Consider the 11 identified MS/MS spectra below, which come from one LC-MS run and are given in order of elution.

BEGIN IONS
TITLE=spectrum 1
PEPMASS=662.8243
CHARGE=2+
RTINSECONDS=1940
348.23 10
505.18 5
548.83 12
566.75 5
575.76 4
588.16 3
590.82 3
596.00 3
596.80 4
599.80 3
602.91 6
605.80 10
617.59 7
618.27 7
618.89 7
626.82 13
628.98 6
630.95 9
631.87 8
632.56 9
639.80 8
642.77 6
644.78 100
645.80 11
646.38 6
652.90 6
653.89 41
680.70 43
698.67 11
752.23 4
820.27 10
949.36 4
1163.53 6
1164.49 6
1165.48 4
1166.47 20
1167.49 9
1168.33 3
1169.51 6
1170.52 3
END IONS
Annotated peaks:
- y7+, 820.27
- y8+ +E, 949.36
- b2+ +[TMTpro]-AE, 505.18
- b4+ +SC[Carbamidomethyl], 752.23
- a1+, 348.23
- p-H2O++, 653.89
Match: [TMTpro]-AESC[Carbamidomethyl]GGHFR
Probability: 0.90
Lower-ranked matches: none close
Mass error: +2.0 ppm
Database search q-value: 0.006
Neutral mass: 1323.634 Da

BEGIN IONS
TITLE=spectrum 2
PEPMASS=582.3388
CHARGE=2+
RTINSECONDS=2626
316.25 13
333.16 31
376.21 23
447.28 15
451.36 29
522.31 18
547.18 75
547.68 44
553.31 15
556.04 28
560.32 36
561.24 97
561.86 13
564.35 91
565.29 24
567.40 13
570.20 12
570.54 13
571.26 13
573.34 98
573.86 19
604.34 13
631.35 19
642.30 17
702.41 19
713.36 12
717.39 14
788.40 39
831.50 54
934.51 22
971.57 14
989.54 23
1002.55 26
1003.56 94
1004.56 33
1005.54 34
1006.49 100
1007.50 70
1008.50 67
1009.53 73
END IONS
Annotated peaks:
- y3+ +SAR, 333.16
- y6+ +AAE, 604.34
- y7+ +I, 717.39
- y8+ +A, 788.40
- b1+ +[TMTpro]-A, 376.21
- b2+ +A, 447.28
- b3+ +I, 560.32
- b4+ +A, 631.35
- b5+ +A, 702.41
- b6+ +E, 831.50
- b8+ +SA, 989.54
- b8-H2O+, 971.57
- p-H2O++, 573.34
Match: [TMTpro]-AAIAAESAR
Probability: 0.99
Lower-ranked matches: none close
Mass error: -0.0 ppm
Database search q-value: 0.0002
Neutral mass: 1162.663 Da

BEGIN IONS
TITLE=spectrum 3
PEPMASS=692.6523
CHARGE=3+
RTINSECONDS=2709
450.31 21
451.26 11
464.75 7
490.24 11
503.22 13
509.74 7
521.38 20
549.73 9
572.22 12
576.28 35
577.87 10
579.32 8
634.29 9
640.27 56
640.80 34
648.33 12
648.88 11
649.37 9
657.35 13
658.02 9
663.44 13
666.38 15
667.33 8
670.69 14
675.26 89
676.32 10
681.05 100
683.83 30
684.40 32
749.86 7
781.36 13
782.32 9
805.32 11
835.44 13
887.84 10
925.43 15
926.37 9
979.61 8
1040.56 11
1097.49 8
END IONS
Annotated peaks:
- y3+ +FQR, 450.31
- y4+ +E, 579.32
- y5+ +S, 666.38
- y6+ +D, 781.36
- y8+ +GS, 925.43
- y9+ +D, 1040.56
- y10+ +G, 1097.49
- b4+, 663.44
- b6+ +GD, 835.44
- b8+ +GS, 979.61
- b10++ +GD, 576.28
- b9-H2O++, 509.74
- b12++ or y5-H2O+, 648.33
- y5+ iso1, 667.33
- y8+ iso1, 926.37
Match: [TMTpro]-ATVSGDGSGDGSDSEFQR
Probability: 0.99
Lower-ranked matches: none close
Mass error: -0.6 ppm
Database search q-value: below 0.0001
Neutral mass: 2074.935 Da

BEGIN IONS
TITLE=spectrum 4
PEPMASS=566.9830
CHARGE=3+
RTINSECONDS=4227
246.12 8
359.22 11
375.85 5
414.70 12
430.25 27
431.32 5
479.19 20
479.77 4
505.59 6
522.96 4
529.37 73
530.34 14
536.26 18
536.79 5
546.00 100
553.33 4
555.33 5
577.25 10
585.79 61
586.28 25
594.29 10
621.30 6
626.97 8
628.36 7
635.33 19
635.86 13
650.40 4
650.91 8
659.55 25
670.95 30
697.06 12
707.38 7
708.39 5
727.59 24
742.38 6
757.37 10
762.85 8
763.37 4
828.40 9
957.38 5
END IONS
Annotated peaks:
- y2+ +AR, 246.12
- y3+ +L, 359.22
- y4+ +A, 430.25
- y5+ +V, 529.37
- y6+ +V, 628.36
- y7+ +N, 742.38
- y10++ +YAE, 553.33
- b3+ +[TMTpro]-TTS, 594.29
- b4+ +Y, 757.37
- b5+ +A, 828.40
- b5++, 414.70
- b6+ +E, 957.38
- b7++ +N, 536.26
- b8++ +V, 585.79
- b9++ +V, 635.33
- b10++ +A, 670.95
- b11++ +L, 727.59
- b12++ +A, 762.85
- b6++ or a2+, 479.19
- y4+ iso1, 431.32
- y5+ iso1, 530.34
Match: [TMTpro]-TTSYAENVVALAR
Probability: 0.99
Lower-ranked matches: none close
Mass error: -0.1 ppm
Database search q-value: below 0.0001
Neutral mass: 1697.927 Da

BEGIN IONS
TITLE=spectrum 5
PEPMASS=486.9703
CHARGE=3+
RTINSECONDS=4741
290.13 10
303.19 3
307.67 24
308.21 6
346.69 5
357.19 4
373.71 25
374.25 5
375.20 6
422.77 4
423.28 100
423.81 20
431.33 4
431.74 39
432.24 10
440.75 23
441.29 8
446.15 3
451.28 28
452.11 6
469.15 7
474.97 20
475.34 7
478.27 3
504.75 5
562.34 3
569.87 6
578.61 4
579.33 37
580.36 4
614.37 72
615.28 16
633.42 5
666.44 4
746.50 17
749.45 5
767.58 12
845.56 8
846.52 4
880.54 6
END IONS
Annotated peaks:
- y3+ +GAR, 303.19
- y6+ +PTL, 614.37
- y6++, 307.67
- y7++ +V, 357.19
- b3+ +[TMTpro]-SVA, 562.34
- b4+ +A, 633.42
- b5+ +L, 746.50
- b5++, 373.71
- b6+ +V, 845.56
- b6++, 423.28
- b9++ +PTL, 579.33
- y9-NH3++ or y9-H2O++, 440.75
- y6+ iso1, 615.28
- b6+ iso1, 846.52
Match: [TMTpro]-SVAALVPTLGAR
Probability: 0.90
Lower-ranked matches: none close
Mass error: +0.0 ppm
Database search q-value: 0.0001
Neutral mass: 1457.889 Da

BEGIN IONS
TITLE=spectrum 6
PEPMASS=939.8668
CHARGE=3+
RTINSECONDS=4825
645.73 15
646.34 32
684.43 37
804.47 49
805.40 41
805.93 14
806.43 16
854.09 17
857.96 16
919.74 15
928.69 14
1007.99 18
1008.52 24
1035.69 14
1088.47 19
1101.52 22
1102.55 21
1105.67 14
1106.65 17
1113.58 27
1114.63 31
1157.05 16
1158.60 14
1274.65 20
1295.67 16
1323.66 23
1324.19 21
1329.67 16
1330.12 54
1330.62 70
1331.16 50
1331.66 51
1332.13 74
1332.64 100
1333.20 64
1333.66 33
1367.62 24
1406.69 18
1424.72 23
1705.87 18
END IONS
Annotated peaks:
- y7+, 1105.67
- y9++ +NA, 646.34
- y15++, 1007.99
- y18++ +NGQ, 1157.05
- b5+, 804.47
- b8+ +PLV, 1113.58
- y8-H2O+, 1158.60
Match: [TMTpro]-TVNGQPLVWLDNAATTQK[TMTpro]PR
Probability: 0.90
Lower-ranked matches: none close
Mass error: -0.3 ppm
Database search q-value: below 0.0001
Neutral mass: 2816.579 Da

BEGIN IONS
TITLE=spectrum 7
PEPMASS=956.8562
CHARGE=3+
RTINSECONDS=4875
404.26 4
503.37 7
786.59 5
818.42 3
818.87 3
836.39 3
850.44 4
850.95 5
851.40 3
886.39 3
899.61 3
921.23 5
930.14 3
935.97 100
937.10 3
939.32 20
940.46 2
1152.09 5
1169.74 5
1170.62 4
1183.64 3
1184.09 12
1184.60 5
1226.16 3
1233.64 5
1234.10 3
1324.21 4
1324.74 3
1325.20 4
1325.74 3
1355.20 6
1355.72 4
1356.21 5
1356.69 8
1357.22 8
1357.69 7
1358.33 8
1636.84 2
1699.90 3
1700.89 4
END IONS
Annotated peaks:
- y12+, 1699.90
- y12++, 850.44
- y19++, 1184.09
- b1+ +[TMTpro]-V, 404.26
- b2+ +V, 503.37
- b5+ +PSV, 786.59
- b6+ +L, 899.61
- b9+ +AQA, 1169.74
- y9-H2O+, 1324.74
- b9+ iso1, 1170.62
Match: [TMTpro]-VVPSVLAQAPIM[Oxidation]C[Carbamidomethyl]GGC[Carbamidomethyl]GK[TMTpro]PFR
Probability: 0.90
Lower-ranked matches: none close
Mass error: -0.1 ppm
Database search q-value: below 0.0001
Neutral mass: 2867.547 Da

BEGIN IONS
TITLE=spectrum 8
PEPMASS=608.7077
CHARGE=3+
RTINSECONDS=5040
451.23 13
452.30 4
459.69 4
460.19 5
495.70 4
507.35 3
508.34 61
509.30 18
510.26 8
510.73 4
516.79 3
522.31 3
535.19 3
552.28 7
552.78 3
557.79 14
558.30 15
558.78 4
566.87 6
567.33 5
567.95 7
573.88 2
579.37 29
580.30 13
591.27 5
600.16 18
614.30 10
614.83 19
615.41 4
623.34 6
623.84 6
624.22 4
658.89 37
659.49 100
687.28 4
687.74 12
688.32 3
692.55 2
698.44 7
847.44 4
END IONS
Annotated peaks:
- y1+ +K[TMTpro], 451.23
- y2+ +G, 508.34
- y3+ +A, 579.37
- y4+ +I, 692.55
- b2+ +[TMTpro]-TE, 535.19
- b5+ +LAQ, 847.44
- b10++, 658.89
- b11++ +G, 687.74
- b8-H2O++, 557.79
- b9-H2O++, 614.30
- y1+ iso1, 452.30
- y2+ iso1, 509.30
- y3+ iso1, 580.30
Match: [TMTpro]-TELAQALTIAGK[TMTpro]
Probability: 0.99
Lower-ranked matches: none close
Mass error: -0.0 ppm
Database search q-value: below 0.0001
Neutral mass: 1823.101 Da

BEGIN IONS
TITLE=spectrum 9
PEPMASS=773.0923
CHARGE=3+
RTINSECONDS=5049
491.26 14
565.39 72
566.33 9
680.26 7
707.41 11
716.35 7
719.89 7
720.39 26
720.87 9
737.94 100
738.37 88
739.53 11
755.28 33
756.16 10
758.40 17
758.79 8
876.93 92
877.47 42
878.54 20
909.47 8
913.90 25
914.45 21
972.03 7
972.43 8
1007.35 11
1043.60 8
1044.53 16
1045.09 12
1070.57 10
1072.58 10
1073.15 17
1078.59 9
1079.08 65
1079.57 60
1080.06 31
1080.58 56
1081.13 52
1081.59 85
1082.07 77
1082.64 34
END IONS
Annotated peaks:
- y3+ +GGK[TMTpro], 565.39
- y4+ +D, 680.26
- y14++, 913.90
- b1+ +[TMTpro]-W, 491.26
- b5+, 909.47
- b9++, 720.39
- b12++ +PTD, 876.93
- y3+ iso1, 566.33
Match: [TMTpro]-WFTAVTLC[Carbamidomethyl]RPTDGGK[TMTpro]
Probability: 0.90
Lower-ranked matches: none close
Mass error: +0.2 ppm
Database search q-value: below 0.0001
Neutral mass: 2316.255 Da

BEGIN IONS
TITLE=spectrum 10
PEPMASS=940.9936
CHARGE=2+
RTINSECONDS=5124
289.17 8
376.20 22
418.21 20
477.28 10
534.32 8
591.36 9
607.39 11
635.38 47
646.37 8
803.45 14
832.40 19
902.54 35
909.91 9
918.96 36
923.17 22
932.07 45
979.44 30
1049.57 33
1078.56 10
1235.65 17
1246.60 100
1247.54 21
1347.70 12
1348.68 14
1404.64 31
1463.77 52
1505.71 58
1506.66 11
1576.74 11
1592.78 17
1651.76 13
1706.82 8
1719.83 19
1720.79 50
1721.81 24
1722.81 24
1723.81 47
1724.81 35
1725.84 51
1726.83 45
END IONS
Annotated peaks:
- y2+ +NR, 289.17
- y3+ +E, 418.21
- y5+ +LD, 646.37
- y6+ +W, 832.40
- y7+ +F, 979.44
- y8+ +V, 1078.56
- y10+ +PA, 1246.60
- y11+ +T, 1347.70
- y12+ +G, 1404.64
- y13+ +T, 1505.71
- b1+ +[TMTpro]-A, 376.20
- b2+ +T, 477.28
- b3+ +G, 534.32
- b4+ +T, 635.38
- b6+ +PA, 803.45
- b7+ +V, 902.54
- b8+ +F, 1049.57
- b9+ +W, 1235.65
- b10+ +L, 1348.68
- b11+ +D, 1463.77
- b12+ +E, 1592.78
- b13+ +N, 1706.82
- a4+, 607.39
- p-H2O++, 932.07
- y10+ iso1, 1247.54
- y13+ iso1, 1506.66
Match: [TMTpro]-ATGTPAVFWLDENR
Probability: 0.99
Lower-ranked matches: none close
Mass error: -1.4 ppm
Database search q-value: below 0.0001
Neutral mass: 1879.973 Da

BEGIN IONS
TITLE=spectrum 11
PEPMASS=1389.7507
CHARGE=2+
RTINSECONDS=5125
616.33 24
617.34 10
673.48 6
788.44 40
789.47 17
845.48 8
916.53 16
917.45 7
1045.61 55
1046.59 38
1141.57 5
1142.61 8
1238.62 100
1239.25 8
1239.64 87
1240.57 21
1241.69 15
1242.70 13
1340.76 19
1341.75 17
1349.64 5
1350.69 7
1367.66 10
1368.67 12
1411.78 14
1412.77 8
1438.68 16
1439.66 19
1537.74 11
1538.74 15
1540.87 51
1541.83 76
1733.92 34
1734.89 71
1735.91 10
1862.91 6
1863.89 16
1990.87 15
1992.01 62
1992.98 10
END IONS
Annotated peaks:
- y6+, 616.33
- y11+, 1141.57
- y12+ +P, 1238.62
- y13+ +E, 1367.66
- y14+ +A, 1438.68
- y15+ +V, 1537.74
- y17+ +PV, 1733.92
- y18+ +E, 1862.91
- y20+ +GA, 1990.87
- b4+, 673.48
- b5+ +D, 788.44
- b6+ +G, 845.48
- b7+ +A, 916.53
- b8+ +E, 1045.61
- b9+ +P, 1142.61
- b10+ +V, 1241.69
- b11+ +V, 1340.76
- b12+ +A, 1411.78
- b13+ +E, 1540.87
- b15+ +PP, 1734.89
- y13-H2O+, 1349.64
- y13-NH3+, 1350.69
- y6+ iso1, 617.34
- b5+ iso1, 789.47
- b7+ iso1, 917.45
- b8+ iso1, 1046.59
- b10+ iso1, 1242.70
- b11+ iso1, 1341.75
- b12+ iso1, 1412.77
- b15+ iso1, 1735.91
Match: [TMTpro]-VGVLDGAEPVVAEPPAEIDGEALAR
Probability: 0.99
Lower-ranked matches: none close
Mass error: +3.5 ppm
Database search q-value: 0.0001
Neutral mass: 2777.487 Da

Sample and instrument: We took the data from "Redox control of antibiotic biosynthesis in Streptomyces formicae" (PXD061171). The sample comes from Streptomyces formicae. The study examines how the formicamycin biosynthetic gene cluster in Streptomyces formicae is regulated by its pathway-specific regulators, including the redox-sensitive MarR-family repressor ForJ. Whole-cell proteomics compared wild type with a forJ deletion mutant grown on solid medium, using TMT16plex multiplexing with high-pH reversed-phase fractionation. Sample details: material: whole-cell biomass; medium: SFM agar; time: 5 days growth. The peptides come from proteins digested with trypsin. The measurements used Orbitrap Eclipse as the mass spectrometer and CID for fragmentation. Fragment tolerance: 0.5 m/z.